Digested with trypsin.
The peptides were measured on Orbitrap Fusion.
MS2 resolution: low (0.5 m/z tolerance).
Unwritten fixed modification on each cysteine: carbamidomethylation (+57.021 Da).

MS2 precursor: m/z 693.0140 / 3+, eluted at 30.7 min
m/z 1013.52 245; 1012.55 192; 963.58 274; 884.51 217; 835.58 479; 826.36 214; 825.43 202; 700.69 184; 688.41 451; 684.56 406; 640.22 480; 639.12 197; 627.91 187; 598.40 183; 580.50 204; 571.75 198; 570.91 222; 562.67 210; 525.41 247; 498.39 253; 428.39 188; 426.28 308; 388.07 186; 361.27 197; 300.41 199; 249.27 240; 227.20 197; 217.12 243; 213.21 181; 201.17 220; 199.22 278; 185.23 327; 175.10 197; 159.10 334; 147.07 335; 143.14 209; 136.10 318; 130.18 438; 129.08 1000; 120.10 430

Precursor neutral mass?
Mass (neutral) 2076.020 Da, computed as (m/z − 1.00728) × 3.

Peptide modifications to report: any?
No modifications to list.

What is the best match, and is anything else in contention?
1. GIKEVAINCEQFYVNHR - 99%

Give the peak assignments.
175.10,y1
426.28,y3
525.41,y4
688.41,y5
835.58,y6
963.58,y7
428.39,b4
598.40,b6
826.36,b14++
580.50,b6-H2O
143.14,a2
825.43,y13++ or b8
120.10,F immonium
136.10,Y immonium

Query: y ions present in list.
y1, y3, y4, y5, y6 and y7.

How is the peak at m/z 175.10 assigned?
The peak at m/z 175.10 is assigned to y1, which represents the last residue (R), charge 1+.

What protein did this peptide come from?
Small ribosomal subunit protein uS2 (rpsB, P57325), residues 79 to 95.

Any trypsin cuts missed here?
No cut occurred after K3, so the count is 1.